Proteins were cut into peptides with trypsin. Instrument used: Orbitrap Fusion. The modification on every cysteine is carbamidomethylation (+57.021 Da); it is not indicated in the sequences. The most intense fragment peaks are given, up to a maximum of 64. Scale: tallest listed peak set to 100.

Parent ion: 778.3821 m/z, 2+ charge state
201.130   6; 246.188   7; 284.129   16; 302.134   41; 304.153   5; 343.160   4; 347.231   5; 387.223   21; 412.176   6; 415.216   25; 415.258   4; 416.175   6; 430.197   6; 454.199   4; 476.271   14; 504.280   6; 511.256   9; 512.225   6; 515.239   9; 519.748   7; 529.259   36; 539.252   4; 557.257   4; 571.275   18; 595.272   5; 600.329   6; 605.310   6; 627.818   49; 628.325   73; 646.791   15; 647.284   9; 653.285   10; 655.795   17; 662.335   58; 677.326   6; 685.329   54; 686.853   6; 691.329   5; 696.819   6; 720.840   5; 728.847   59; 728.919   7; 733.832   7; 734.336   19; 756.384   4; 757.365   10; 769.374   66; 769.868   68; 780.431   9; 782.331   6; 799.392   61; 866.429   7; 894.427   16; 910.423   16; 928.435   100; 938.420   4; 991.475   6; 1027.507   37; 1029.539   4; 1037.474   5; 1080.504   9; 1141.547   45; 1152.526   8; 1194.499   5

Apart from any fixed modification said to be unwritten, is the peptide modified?
No modification to report.

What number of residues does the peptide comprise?
14 amino acid residues.

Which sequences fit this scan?
1. VSDINVEHGEETVK [confident, 99%]

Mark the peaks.
b3 (302.134); DIN internal (343.160); y3 (347.231); a4 (387.223); b4 (415.216); y4 (476.271); b5-H2O (511.256); b5 (529.259); y10++ (571.275); a6 (600.329); y5 (605.310); y11++ (627.818); b6 (628.325); b12-H2O++ (646.791); b12-NH3++ (647.284); b12++ (655.795); y6 (662.335); y12++ (685.329); b13-NH3++ (696.819); y13++ (728.847); b7 (757.365); parent-H2O++ (769.374); parent-NH3++ (769.868); y7 (799.392); a8 (866.429); b8 (894.427); y8-H2O (910.423); y8 (928.435); y9 (1027.507); b10 (1080.504); y10 (1141.547)